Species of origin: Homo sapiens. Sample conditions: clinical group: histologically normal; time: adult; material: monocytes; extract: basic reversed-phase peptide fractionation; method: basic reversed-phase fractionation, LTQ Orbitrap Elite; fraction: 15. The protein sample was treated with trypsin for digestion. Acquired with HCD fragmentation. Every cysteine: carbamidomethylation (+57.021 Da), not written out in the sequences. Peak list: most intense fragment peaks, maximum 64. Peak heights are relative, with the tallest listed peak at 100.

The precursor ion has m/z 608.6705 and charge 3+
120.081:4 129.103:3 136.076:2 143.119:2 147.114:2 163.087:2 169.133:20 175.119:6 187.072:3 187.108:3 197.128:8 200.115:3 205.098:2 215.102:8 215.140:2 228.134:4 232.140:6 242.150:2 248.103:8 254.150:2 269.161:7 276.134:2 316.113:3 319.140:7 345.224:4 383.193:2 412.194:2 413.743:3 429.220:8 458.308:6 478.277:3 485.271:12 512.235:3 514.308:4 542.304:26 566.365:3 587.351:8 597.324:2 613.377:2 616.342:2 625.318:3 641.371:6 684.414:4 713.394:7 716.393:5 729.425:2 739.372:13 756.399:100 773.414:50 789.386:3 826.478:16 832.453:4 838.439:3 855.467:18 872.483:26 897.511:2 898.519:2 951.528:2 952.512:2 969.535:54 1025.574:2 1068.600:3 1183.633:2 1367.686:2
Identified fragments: 175.119 -> y1 +R | 232.140 -> y2 +G | 345.224 -> y3 +L | 458.308 -> y4 +L | 587.351 -> y5 +E | 716.393 -> y6 +E | 773.414 -> y7 +G | 872.483 -> y8 +V | 969.535 -> y9 +P | 485.271 -> y9++ | 1068.600 -> y10 +V | 1183.633 -> y11 +D | 200.115 -> b1 +[+43.0058]-R | 429.220 -> b4 +TGA | 542.304 -> b5 +I | 641.371 -> b6 +V | 756.399 -> b7 +D | 855.467 -> b8 +V | 952.512 -> b9 +P | 951.528 -> y9-H2O | 412.194 -> b4-NH3 | 739.372 -> b7-NH3 | 838.439 -> b8-NH3 | 514.308 -> a5 | 613.377 -> a6 | 169.133 -> internal VP-CO | 187.072 -> internal GE | 187.108 -> internal VD-CO | 197.128 -> internal VP | 215.102 -> internal VD | 242.150 -> internal GAI | 254.150 -> internal PVG | 316.113 -> internal GEE | 383.193 -> internal PVGE | 512.235 -> internal PVGEE | 625.318 -> internal PVGEEL
Proposed peptide: [+43.0058]-RTGAIVDVPVGEELLGR (confident, 99%)
Mods: carbamylation on the N-terminus
Elemental formula: C78H134N24O26
Bond coverage: 14 of 16
From protein: ATP synthase F(1) complex subunit alpha, mitochondrial (ATP5F1A, P25705)
Position in protein: 133-149
Organism: Homo sapiens
Precursor neutral mass: 1822.990 Da